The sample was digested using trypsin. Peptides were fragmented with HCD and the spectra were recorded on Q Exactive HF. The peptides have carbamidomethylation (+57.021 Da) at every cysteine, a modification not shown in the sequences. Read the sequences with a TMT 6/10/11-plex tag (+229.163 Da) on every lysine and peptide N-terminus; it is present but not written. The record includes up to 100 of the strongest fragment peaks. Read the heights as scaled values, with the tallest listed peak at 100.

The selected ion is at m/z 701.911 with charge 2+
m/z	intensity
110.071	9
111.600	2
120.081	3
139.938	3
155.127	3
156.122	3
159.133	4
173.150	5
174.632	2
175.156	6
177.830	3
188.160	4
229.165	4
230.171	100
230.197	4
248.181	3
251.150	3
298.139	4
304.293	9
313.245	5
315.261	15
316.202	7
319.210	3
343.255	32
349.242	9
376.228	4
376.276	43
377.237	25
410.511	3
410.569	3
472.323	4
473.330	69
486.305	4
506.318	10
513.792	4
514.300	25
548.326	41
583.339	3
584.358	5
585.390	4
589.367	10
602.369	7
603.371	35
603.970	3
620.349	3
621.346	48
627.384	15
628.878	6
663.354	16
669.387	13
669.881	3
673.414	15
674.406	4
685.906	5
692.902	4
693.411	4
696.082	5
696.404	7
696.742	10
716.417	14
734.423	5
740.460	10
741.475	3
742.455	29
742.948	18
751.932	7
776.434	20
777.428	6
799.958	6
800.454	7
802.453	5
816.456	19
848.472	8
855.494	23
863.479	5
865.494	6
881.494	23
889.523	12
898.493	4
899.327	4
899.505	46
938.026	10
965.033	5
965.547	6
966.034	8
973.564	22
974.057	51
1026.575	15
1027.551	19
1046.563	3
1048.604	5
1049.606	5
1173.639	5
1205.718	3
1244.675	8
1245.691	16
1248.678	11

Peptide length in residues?
A total of 8 residues.

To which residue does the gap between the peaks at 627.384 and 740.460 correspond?
With a residue mass of 113.084, leucine or isoleucine (L/I) matches the gap of 113.076.

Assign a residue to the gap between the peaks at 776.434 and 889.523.
The residue mass of leucine or isoleucine (L/I) is 113.084, which matches the gap of 113.089.

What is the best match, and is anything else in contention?
FHLIDGDK
Assignment confidence: very high

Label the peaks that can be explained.
y(1) +K (376.276), y(3) +GD (548.326), y(4) +D (663.354), y(5) +I (776.434), y(6) +L (889.523), y(7) +H (1026.575), y(7)++ (513.792), b(1) +F (377.237), b(2) +H (514.300), b(3) +L (627.384), b(4) +I (740.460), b(5) +D (855.494), b(7) +GD (1027.551), a(1) (349.242), a(2) (486.305), precursor-H2O++ (692.902), imm(H) (110.071), imm(F) (120.081), whole tag (230.171)
Probable co-eluting peptide: IYDLNKPEAEPK [z=3] - y(2) (473.330), b(2) (506.318), y(3) (602.369), b(3) (621.346), y(4) (673.414), y(5) (802.453), b(5) (848.472), y(6) (899.505)